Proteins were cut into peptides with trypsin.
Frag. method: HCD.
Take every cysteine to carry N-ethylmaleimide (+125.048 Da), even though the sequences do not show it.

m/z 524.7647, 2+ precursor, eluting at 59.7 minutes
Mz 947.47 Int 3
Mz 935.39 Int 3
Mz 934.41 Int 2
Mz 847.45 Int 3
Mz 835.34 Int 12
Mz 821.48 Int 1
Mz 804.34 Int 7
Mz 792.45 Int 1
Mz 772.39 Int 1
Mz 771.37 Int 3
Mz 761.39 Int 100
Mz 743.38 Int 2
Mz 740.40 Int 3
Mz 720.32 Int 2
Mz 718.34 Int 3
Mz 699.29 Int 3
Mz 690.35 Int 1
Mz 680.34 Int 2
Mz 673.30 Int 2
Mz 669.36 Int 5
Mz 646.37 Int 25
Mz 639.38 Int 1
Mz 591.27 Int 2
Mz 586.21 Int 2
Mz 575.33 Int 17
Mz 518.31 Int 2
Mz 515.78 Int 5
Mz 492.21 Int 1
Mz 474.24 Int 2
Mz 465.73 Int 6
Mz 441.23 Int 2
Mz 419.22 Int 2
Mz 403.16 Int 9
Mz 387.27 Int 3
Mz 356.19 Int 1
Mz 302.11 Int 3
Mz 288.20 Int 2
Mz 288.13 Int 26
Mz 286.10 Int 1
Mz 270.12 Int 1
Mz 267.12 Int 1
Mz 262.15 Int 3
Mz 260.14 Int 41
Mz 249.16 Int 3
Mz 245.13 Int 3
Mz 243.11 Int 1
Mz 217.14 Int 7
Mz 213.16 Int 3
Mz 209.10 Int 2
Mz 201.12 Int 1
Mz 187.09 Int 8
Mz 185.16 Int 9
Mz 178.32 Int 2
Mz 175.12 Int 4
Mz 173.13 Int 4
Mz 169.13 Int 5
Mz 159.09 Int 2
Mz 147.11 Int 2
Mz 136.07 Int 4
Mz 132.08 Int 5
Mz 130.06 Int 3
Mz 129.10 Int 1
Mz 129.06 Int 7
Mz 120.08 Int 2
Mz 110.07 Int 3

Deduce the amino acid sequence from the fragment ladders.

Charge 2+ and m/z 524.7647 put the neutral mass of the precursor at 1047.515 Da.

We read the y series from the C-terminus, starting from water plus a proton (19.018):
y1 175.12: +156.10 = R
y2 288.20: +113.08 = L/I
y3 387.27: +99.07 = V
y4 518.31: +131.04 = M
y5 575.33: +57.02 = G
y6 646.37: +71.04 = A
y7 761.39: +115.02 = D
y8 947.47: +186.08 = W
Gap between the last y ion and the whole peptide (MH+): 101.05 = T

b series, reading in from the N-terminus, initial value a proton (1.007):
b2 288.13: +287.12 = a gap, perhaps M + R, or T + W
b3 403.16: +115.03 = D

TWDAGMVLR matches; calculated mass 1047.517 Da. These steps cannot tell L from I.

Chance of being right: 99%
Peak identities: y(7) at 761.39; a(2) at 260.14; b(2) at 288.13; y(6) at 646.37; y(5) at 575.33; b(3) at 403.16; internal VL-CO at 185.16; internal AG at 129.06; y(8)-NH3++ at 465.73; y(1) at 175.12; y(3) at 387.27; internal WD at 302.11; internal VL at 213.16; y(8) at 947.47; immonium W at 159.09; y(8)++ at 474.24; y(4) at 518.31; y(7)-H2O at 743.38; y(2) at 288.20; b(2)-H2O at 270.12